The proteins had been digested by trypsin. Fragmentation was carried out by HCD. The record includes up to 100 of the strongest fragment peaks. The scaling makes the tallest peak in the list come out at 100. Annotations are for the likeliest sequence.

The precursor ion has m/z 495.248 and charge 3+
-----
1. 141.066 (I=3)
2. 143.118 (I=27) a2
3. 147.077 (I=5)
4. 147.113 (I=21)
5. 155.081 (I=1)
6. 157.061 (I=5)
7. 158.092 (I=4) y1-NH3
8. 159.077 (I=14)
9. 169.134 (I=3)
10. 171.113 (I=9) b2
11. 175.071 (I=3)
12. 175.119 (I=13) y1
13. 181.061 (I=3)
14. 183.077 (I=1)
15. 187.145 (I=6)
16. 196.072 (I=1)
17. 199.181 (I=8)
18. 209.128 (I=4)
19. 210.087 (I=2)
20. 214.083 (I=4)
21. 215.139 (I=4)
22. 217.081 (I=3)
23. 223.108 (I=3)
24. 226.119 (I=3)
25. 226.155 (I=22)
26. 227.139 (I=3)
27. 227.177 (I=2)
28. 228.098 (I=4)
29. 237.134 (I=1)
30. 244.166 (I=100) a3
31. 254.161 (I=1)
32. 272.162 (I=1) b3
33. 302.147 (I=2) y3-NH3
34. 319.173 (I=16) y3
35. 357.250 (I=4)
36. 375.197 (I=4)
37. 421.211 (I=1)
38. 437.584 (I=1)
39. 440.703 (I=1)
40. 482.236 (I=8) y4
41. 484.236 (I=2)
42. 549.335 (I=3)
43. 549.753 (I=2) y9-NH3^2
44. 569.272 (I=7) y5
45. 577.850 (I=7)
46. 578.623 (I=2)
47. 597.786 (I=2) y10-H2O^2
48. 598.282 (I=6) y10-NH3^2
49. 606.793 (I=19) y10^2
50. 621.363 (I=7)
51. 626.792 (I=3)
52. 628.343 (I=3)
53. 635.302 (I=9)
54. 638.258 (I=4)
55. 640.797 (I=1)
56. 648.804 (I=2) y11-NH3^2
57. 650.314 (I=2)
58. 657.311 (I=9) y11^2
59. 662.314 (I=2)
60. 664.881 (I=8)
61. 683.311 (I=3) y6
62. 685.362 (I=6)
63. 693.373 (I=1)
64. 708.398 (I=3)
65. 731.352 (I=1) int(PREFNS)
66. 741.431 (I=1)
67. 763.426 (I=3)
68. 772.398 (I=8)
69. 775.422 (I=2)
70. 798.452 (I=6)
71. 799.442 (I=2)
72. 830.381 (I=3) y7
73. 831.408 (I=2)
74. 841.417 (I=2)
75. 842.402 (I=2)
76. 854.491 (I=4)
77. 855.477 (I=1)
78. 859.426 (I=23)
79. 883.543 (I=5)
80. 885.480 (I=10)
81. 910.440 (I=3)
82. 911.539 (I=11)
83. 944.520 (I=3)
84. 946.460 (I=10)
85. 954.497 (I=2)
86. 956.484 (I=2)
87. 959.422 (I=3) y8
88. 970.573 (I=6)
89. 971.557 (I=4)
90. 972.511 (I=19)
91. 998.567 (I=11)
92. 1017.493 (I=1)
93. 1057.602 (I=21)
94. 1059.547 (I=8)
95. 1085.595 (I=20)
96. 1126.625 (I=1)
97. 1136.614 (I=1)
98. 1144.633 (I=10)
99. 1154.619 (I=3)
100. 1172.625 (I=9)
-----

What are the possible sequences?
1) GLTPREFNSYGSR: 99%

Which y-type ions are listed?
y1, y3, y4, y5, y6, y7, y8, y10 and y11.

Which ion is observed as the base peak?
The ion a3 gives the peak at m/z 244.166; it corresponds to the first 3 residues (GLT), charge 1+, minus CO.

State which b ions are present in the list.
b2 and b3.

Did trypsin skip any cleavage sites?
No cut occurred after R5, so the count is 1.